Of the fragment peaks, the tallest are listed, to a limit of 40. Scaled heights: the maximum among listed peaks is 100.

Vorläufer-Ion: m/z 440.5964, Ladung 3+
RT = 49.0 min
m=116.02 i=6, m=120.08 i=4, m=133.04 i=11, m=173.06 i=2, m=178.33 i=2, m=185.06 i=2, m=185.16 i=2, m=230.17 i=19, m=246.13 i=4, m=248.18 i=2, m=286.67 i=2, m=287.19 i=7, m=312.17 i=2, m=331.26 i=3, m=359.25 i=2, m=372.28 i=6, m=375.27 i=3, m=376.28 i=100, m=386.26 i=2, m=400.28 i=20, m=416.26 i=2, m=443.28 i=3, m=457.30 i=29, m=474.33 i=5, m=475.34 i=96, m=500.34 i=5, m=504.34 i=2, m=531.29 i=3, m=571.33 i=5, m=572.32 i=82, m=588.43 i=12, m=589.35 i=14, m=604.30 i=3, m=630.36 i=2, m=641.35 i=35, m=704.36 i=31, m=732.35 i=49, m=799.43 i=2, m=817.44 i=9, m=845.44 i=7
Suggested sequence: [TMT6plex]-GLGDC[Carbamidomethyl]LVK[TMT6plex], probability 99%
Mods: a TMT 6/10/11-plex tag on the N-terminus, carbamidomethylation on C5 and a TMT 6/10/11-plex tag on K8
Calculated monoisotopic mass: 1318.7685 Da
Bond coverage: 7 of 7
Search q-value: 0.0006
Observed mass: 1318.767 Da
Stretches of unproven order: none
Peak identities: 133.04 = immonium C(cam), 173.06 = internal GD, 230.17 = cleaved tag, 287.19 = b1, 359.25 = y1-NH3, 372.28 = a2, 376.28 = y1, 400.28 = b2, 457.30 = b3, 475.34 = y2, 572.32 = b4, 588.43 = y3, 704.36 = a5, 732.35 = b5, 817.44 = a6, 845.44 = b6

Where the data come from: The sample analysed here came from Homo sapiens. Sample details: material: cultured cells. Digestion was done with trypsin. Precursors were fragmented using HCD; instrument: Orbitrap Fusion Lumos.